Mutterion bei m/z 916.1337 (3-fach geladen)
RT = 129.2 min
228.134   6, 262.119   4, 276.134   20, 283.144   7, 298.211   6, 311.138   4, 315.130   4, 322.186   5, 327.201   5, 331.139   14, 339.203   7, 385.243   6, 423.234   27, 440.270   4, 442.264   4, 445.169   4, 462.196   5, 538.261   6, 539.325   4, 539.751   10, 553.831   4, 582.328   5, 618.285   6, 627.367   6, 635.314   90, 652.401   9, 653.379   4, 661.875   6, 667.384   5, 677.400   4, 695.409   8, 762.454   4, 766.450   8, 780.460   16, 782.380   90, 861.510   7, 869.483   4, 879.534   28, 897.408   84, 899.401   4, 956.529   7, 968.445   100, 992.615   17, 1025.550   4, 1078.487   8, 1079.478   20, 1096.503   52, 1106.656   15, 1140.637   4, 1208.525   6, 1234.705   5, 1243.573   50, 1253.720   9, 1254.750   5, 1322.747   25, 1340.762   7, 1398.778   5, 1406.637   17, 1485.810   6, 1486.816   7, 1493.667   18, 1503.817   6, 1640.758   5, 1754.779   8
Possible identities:
- IALSGPIQVLNFSYFQADFPDTFR (confidence 99%)
PTMs: none
Formula: C130H188N30O36
Monoisotopic mass: 2745.3803 Da
Precursor mass error: -0.4 ppm
Share of listed intensity explained: 87%
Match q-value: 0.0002
Protein match: sulfate adenylyltransferase (sat, A0A9E4KG97)
Location: 69-92
Precursor neutral mass: 2745.379 Da
Explained peaks: 228.134 (internal QV) | 262.119 (internal NF) | 276.134 (internal FQ) | 283.144 (internal YF-CO) | 298.211 (b3) | 311.138 (internal YF) | 315.130 (internal QAD) | 322.186 (y2) | 327.201 (internal VLN) | 339.203 (internal PIQ) | 385.243 (b4) | 423.234 (y3) | 442.264 (b5) | 462.196 (internal FQAD) | 538.261 (y4) | 539.751 (y9-H2O²⁺) | 618.285 (y5-NH3) | 635.314 (y5) | 652.401 (b7) | 762.454 (b8-H2O) | 780.460 (b8) | 782.380 (y6) | 861.510 (b9-H2O) | 879.534 (b9) | 897.408 (y7) | 968.445 (y8) | 992.615 (b10) | 1078.487 (y9-H2O) | 1079.478 (y9-NH3) | 1096.503 (y9) | 1106.656 (b11) | 1243.573 (y10) | 1253.720 (b12) | 1322.747 (b13-H2O) | 1340.762 (b13) | 1406.637 (y11) | 1485.810 (b14-H2O) | 1486.816 (b14-H2O 13C) | 1493.667 (y12) | 1503.817 (b14) | 1754.779 (y14)

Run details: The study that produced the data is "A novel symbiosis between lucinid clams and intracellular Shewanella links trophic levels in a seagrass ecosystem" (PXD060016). Protease for the digest: trypsin. Acquisition: HCD on Q Exactive HF.